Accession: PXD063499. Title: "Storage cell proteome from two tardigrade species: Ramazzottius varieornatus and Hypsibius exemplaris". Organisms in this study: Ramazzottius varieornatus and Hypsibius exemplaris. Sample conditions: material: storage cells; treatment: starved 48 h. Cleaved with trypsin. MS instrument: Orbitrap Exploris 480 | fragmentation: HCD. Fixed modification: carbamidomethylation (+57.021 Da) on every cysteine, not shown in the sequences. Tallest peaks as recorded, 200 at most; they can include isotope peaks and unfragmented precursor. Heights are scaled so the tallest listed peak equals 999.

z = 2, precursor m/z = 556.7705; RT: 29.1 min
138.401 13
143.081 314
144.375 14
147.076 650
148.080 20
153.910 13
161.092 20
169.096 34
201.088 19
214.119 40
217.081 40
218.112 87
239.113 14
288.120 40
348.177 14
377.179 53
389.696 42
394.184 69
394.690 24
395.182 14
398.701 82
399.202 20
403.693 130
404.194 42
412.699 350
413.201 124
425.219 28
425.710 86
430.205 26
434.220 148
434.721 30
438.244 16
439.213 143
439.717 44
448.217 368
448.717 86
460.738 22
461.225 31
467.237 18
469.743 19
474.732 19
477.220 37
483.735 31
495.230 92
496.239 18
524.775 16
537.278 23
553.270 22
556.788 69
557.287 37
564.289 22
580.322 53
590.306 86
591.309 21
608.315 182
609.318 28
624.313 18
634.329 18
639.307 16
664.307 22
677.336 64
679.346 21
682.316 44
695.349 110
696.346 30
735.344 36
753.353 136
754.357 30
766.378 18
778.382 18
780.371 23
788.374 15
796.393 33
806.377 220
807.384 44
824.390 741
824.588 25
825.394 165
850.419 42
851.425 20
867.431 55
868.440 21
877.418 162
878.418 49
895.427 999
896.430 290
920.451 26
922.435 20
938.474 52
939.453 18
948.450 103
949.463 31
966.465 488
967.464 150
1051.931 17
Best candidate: AAGGHTLSEAAAG
Confidence: 0.99
Next best: none
Modifications: none | Formula: C45H73N15O18 | Mass error: +0.6 ppm | Matched intensity: 82% | Backbone bonds with an ion: 8 of 12 | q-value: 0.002 | Protein: Glycine zipper domain-containing protein (RvY_10343-1, A0A1D1VCG1) | Species: Ramazzottius varieornatus | Order taken from the database: G3-H5, A12-G13
Fragment matches: 143.081 [b2+], 147.076 [y2+], 148.080 [y2+ isotope], 201.088 [int. EA], 214.119 [int. AAA], 217.081 [int. SE], 218.112 [y3+], 239.113 [b4-H2O+], 288.120 [int. SEA], 348.177 [b8++], 394.184 [b5+], 403.693 [b9-H2O++], 404.194 [b9-H2O++ isotope], 412.699 [b9++], 413.201 [b9++ isotope], 439.213 [b10-H2O++], 439.717 [b10-H2O++ isotope], 448.217 [b10++], 448.717 [b10++ isotope], 467.237 [a6+], 474.732 [b11-H2O++], 477.220 [b6-H2O+], 483.735 [b11++], 495.230 [b6+], 580.322 [a7+], 590.306 [b7-H2O+], 591.309 [b7-H2O+ isotope], 608.315 [b7+], 609.318 [b7+ isotope], 677.336 [b8-H2O+], 695.349 [b8+], 696.346 [b8+ isotope], 796.393 [a9+], 806.377 [b9-H2O+], 807.384 [b9-H2O+ isotope], 824.390 [b9+], 825.394 [b9+ isotope], 867.431 [a10+], 868.440 [a10+ isotope], 877.418 [b10-H2O+], 878.418 [b10-H2O+ isotope], 895.427 [b10+], 896.430 [b10+ isotope], 938.474 [a11+], 948.450 [b11-H2O+], 966.465 [b11+], 967.464 [b11+ isotope]